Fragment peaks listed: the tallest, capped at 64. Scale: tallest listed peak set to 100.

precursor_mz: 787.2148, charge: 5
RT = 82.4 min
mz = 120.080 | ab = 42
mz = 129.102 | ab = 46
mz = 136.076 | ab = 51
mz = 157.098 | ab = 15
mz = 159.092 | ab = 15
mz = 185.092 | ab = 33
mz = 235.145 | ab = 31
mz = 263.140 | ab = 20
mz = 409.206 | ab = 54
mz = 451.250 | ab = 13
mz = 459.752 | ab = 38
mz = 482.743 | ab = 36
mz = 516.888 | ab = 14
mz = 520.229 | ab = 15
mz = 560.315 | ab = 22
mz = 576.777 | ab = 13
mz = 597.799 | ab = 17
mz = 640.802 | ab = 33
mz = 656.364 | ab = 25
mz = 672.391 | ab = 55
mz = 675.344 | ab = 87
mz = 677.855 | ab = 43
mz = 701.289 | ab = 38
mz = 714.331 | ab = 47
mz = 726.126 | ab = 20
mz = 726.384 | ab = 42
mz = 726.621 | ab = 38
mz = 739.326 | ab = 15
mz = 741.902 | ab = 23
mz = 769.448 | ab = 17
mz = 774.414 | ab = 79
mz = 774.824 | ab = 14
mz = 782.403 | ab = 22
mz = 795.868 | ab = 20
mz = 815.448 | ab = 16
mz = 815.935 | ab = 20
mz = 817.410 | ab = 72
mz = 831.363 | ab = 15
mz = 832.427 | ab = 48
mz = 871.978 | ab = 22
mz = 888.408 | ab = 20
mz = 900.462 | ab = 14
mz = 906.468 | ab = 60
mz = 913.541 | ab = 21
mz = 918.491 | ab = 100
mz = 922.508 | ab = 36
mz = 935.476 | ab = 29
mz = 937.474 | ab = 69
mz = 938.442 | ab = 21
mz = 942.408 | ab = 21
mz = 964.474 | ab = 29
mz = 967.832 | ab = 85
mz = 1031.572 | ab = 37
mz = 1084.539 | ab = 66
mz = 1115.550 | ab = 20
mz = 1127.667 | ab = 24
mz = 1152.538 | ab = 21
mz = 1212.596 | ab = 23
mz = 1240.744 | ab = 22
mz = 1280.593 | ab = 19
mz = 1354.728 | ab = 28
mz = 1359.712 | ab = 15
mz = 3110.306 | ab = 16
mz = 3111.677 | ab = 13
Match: YVKPTLTDLPSPSSETAHDEC(cam)LHLLTLLQPTLVDK (0.90)
Modified residues: carbamidomethylation on C21; Chemical formula: C175H283N43O57S; Theoretical neutral mass: 3931.0289 Da; Explained intensity: 31%; Bonds covered: 9 of 34; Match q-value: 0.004; Protein: Interferon-induced helicase C domain-containing protein 1 (Ifih1, Q8R5F7); Location: 94-128; Species: Mus musculus; Neutral mass: 3931.038 Da; Order not fixed by the main ion series: Y1-V2, K3-D8, P12-L24, T26-L27, L28-Q29, P30-K35
Assigned peaks:
- 129.102: y1-H2O
- 136.076: Imm-Y
- 235.145: a2
- 263.140: b2
- 459.752: b8^2+
- 672.391: y6
- 906.468: y24^3+
- 913.541: y8
- 918.491: b8
- 935.476: y25^3+
- 967.832: y26^3+
- 1031.572: b9
- 1127.667: y10
- 1212.596: b22-H2O^2+
- 1240.744: y11

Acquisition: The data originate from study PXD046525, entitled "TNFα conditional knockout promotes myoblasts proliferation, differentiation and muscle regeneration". The analysed material came from Mus musculus. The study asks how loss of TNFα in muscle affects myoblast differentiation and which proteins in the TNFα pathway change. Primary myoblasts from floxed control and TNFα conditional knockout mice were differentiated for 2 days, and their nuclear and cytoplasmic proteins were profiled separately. Experimental condition: material: primary myoblasts; genotype: floxed control (Tnf flox); time: 2 days differentiation; extract: cytoplasmic protein fraction. The digest was prepared with trypsin. Tandem mass spectra were obtained on Orbitrap Exploris 480 by means of HCD fragmentation.